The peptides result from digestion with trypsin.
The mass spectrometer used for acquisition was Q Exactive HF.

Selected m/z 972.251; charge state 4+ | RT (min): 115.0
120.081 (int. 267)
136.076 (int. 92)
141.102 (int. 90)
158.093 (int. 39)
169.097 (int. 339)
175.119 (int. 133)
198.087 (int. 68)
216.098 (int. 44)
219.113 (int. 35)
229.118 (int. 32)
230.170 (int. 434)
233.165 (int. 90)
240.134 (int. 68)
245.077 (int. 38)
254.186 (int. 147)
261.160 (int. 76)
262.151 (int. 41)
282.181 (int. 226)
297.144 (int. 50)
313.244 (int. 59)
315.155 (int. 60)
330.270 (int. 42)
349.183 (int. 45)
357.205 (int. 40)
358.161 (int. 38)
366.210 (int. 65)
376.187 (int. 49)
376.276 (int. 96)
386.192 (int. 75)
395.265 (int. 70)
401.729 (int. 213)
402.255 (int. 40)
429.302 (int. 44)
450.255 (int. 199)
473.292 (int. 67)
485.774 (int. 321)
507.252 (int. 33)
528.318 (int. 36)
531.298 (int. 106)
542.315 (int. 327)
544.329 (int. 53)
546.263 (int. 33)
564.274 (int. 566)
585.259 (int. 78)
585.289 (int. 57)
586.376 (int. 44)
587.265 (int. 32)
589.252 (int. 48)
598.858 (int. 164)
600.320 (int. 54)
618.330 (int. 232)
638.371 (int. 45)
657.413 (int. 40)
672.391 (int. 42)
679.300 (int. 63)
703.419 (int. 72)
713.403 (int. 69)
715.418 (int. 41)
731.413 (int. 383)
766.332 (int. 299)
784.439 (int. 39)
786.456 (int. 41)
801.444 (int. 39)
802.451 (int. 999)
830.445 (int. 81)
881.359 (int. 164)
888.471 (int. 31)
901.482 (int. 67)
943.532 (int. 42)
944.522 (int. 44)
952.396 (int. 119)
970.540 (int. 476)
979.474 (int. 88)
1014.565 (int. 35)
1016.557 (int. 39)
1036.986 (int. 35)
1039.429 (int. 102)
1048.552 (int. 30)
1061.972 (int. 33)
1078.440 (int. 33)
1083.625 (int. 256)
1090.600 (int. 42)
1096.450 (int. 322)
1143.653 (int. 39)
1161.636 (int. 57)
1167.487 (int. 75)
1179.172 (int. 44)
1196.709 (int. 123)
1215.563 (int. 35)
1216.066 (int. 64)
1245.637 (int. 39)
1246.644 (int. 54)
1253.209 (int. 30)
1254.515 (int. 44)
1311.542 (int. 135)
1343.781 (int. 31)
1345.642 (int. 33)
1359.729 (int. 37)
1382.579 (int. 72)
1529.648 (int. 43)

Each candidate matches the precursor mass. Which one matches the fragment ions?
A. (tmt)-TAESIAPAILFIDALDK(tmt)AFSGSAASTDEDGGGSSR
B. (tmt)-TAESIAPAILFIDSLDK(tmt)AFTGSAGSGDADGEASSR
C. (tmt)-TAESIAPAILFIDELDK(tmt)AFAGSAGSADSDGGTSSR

(C)

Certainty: 99%
Fragment ions:
- 175.119: y1
- 262.151: y2
- 349.183: y3
- 507.252: y5
- 564.274: y6
- 679.300: y7
- 766.332: y8
- 881.359: y9
- 952.396: y10
- 1039.429: y11
- 1096.450: y12
- 1167.487: y13
- 1254.515: y14
- 1311.542: y15
- 1382.579: y16
- 1529.648: y17
- 979.474: y19²⁺
- 1036.986: y20²⁺
- 1215.563: y23²⁺
- 1345.642: y25²⁺
- 402.255: b2
- 531.298: b3
- 618.330: b4
- 731.413: b5
- 802.451: b6
- 970.540: b8
- 1083.625: b9
- 1196.709: b10
- 1343.781: b11
- 1143.653: b17²⁺
- 1179.172: b18²⁺
- 158.093: y1-NH3
- 546.263: y6-H2O
- 1078.440: y12-H2O
- 600.320: b4-H2O
- 713.403: b5-H2O
- 784.439: b6-H2O
- 703.419: a5
- 141.102: internal AP-CO
- 169.097: internal AP
- 198.087: internal AGS-H2O
- 216.098: internal AGS
- 219.113: internal AF
- 229.118: internal ID
- 233.165: internal LF-CO
- 240.134: internal APA
- 245.077: internal DE
- 261.160: internal LF
- 282.181: internal IAP
- 358.161: internal IDE
- 376.187: internal FID
- 395.265: internal PAIL
- 429.302: internal K(tmt)A
- 473.292: internal DK(tmt)
- 544.329: internal DK(tmt)A
- 586.376: internal LDK(tmt)
- 657.413: internal LDK(tmt)A
- 715.418: internal ELDK(tmt)
- 120.081: imm F
- 230.170: cleaved tag
- 1216.066: y23²⁺ iso1